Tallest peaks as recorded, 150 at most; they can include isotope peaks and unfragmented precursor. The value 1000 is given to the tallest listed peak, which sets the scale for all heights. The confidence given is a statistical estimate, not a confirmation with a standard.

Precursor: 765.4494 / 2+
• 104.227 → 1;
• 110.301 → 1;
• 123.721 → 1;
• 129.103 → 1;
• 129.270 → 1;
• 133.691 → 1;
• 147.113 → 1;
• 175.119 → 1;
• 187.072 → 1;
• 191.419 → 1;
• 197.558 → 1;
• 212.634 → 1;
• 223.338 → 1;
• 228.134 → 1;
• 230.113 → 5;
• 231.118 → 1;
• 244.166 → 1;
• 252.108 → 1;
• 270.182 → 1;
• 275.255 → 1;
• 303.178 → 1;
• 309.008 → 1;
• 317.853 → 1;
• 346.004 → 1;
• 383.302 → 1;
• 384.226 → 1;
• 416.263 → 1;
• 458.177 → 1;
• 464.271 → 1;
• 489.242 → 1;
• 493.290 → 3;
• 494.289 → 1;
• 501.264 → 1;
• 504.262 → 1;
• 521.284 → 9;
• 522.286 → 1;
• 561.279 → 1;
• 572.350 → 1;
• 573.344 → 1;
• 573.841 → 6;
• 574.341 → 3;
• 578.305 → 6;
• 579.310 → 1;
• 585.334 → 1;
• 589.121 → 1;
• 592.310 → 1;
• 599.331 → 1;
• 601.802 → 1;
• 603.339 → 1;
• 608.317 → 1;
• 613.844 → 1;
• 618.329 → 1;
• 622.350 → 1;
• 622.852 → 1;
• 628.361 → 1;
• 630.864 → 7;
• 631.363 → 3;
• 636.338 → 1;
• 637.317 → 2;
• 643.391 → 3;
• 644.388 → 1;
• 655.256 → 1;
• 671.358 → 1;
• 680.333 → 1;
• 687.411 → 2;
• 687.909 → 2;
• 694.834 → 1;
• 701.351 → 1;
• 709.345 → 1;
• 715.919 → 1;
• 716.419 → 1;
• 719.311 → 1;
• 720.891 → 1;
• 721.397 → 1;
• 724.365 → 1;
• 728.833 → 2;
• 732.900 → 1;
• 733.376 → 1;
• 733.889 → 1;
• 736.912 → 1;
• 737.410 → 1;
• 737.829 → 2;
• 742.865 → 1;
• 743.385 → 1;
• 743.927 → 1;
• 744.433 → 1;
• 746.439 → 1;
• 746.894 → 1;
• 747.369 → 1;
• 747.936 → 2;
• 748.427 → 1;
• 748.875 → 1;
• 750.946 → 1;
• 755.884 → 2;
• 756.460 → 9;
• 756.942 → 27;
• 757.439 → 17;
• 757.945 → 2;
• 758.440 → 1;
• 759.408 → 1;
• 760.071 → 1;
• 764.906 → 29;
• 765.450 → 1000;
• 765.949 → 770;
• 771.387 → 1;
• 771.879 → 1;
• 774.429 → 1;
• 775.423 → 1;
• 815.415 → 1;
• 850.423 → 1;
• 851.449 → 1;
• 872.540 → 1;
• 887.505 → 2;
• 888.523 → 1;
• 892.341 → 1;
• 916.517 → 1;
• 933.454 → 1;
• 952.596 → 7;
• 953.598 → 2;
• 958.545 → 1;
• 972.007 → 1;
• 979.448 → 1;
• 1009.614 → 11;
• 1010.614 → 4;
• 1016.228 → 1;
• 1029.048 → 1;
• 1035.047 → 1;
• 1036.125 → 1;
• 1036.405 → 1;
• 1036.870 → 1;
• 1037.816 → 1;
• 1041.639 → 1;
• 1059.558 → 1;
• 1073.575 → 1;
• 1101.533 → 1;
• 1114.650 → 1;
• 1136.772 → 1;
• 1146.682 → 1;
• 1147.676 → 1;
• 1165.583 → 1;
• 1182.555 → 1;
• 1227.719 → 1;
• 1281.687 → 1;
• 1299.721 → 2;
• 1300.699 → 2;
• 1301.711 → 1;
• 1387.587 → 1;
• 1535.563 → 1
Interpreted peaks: y1 = 175.119 | y3 = 303.178 | y4 = 416.263 | y6 = 572.350 | y7 = 643.391 | y10 = 952.596 | y11 = 1009.614 | y12 = 1146.682 | y12++ = 573.841 | y13++ = 630.864 | y14++ = 687.411 | y15++ = 715.919 | b3 = 270.182 | b4 = 384.226 | b5 = 521.284 | b6 = 578.305 | b8 = 774.429 | b9 = 887.505 | b10 = 958.545 | b12 = 1114.650 | b13 = 1227.719 | y13-NH3++ = 622.350 | b5-NH3 = 504.262 | b6-NH3 = 561.279 | a2 = 129.103 | a5 = 493.290 | prec-NH3++ = 756.942 | prec++ = 765.450 | int IN = 228.134 | int NH = 252.108 | a5 isotope = 494.289 | b5 isotope = 522.286 | y12++ isotope = 574.341 | b6 isotope = 579.310 | y13-NH3++ isotope = 622.852 | y13++ isotope = 631.363 | y7 isotope = 644.388 | y14++ isotope = 687.909 | y15++ isotope = 716.419 | prec-NH3++ isotope = 757.439 | prec-NH3++ 2nd isotope = 757.945 | prec-NH3++ 3rd isotope = 758.440 | prec++ isotope = 765.949 | y10 isotope = 953.598 | y11 isotope = 1010.614 | y12 isotope = 1147.676
Sequence: VGINHGPVIAGVIGAR (99%)
Modifications: none | Chemical formula: C68H116N22O18 | Theoretical neutral mass: 1528.8838 Da | Intensity explained: 95% | Bonds covered: 12 of 15 | Neutral mass: 1528.884 Da

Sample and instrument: Experimental condition: run type: standard. The technique used to fragment the peptides was HCD. These are synthetic peptides, not a digest.